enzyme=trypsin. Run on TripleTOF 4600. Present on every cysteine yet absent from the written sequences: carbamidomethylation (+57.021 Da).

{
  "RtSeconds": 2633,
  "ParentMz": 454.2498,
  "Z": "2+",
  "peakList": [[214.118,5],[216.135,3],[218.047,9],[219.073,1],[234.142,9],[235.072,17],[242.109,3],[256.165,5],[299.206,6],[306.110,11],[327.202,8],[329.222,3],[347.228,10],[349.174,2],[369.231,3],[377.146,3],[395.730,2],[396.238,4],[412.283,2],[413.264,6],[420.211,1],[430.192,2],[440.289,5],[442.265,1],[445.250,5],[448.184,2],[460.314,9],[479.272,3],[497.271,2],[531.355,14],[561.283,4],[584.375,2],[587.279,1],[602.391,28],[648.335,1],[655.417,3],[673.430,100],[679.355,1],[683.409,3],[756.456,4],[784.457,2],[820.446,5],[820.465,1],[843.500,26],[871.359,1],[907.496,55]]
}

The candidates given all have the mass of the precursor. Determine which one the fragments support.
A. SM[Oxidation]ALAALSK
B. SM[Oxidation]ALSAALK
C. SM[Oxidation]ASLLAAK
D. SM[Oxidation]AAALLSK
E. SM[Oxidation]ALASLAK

SM[Oxidation]AAALLSK, choice D. Counting the matched b and y ions gives 7 for A, 5 for B, 5 for C, 11 for D and 5 for E.

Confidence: 99%
Assigned peaks:
y7 673.430
precursor 907.496
y6 602.391
b2 235.072
y5 531.355
b3 306.110
y3 347.228
y2 234.142
y4 460.314
internal AAAL 327.202
internal AAA 214.118
internal AAL 256.165
precursor-H2O(2+) 445.250
y8-CH4SO 756.456
b4 377.146
y7-H2O 655.417
y3-H2O 329.222
y2-H2O 216.135
b6-CH4SO 497.271
y6-H2O 584.375
b5 448.184
y8 820.465